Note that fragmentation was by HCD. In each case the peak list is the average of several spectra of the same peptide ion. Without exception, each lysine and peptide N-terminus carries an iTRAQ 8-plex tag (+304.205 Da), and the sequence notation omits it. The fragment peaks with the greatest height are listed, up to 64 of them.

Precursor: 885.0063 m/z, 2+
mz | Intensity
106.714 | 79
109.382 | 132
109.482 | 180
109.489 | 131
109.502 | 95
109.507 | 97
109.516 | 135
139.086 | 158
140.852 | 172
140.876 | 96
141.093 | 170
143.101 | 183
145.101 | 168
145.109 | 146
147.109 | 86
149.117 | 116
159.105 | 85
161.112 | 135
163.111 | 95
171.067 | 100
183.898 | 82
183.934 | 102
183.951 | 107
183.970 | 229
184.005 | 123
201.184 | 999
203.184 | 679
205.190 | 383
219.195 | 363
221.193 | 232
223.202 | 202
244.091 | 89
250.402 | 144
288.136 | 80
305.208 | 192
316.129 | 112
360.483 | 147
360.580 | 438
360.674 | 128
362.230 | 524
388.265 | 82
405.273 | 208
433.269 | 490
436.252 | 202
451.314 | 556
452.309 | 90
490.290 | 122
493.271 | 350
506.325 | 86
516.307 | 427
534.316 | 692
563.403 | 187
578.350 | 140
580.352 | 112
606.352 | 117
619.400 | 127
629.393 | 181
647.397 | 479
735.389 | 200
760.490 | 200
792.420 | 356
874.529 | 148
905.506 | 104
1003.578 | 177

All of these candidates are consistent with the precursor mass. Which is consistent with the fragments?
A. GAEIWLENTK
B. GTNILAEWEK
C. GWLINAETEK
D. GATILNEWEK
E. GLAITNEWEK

Choice D, GATILNEWEK.

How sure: 0.99
Fragment assignments:
534.316  b3
451.314  y1
362.230  b1
433.269  b2
647.397  b4
516.307  b3-H2O
405.273  a2
760.490  b5
305.208  cleaved tag
629.393  b4-H2O
1003.578  b7
874.529  b6
619.400  a4
580.352  y2
506.325  a3